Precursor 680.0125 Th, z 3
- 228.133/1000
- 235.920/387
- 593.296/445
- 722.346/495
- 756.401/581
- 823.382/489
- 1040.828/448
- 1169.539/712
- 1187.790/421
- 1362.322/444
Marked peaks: {"228.133": "b2", "593.296": "y5", "722.346": "y6", "756.401": "b6", "823.382": "y7", "1169.539": "y11"}
Candidate peptides: {"INTQWLLTSGTTEANAW[Trp->Kynurenin]K": 0.35, "none of these": 0.65}

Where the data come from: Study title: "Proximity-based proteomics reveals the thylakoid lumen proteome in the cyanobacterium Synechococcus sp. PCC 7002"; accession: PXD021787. Species in the dataset: Synechococcus sp. and Picosynechococcus sp. PCC 7002. APEX2 proximity labelling was used to map the thylakoid lumen proteome of the cyanobacterium Synechococcus sp. PCC 7002. Biotinylated proteins from cells expressing lumen-targeted PsbU-APEX2 were compared with those from cells expressing cytoplasmic GFP-APEX2 (two independent samples each) by label-free proteomics. Recorded for this sample: strain: PCC 7002; material: cells; medium: A+ medium, 37 °C, continuous light; treatment: biotin-phenol 2.5 mM 30 min then H2O2 10 mM 1 min (APEX2 labelling); extract: streptavidin enrichment of biotinylated proteins, on-bead trypsin digest. Protein digestion was performed with trypsin. Spectra from Q Exactive HF-X. Multiply charged fragments may be listed at their singly charged m/z, since the data were charge-deconvoluted.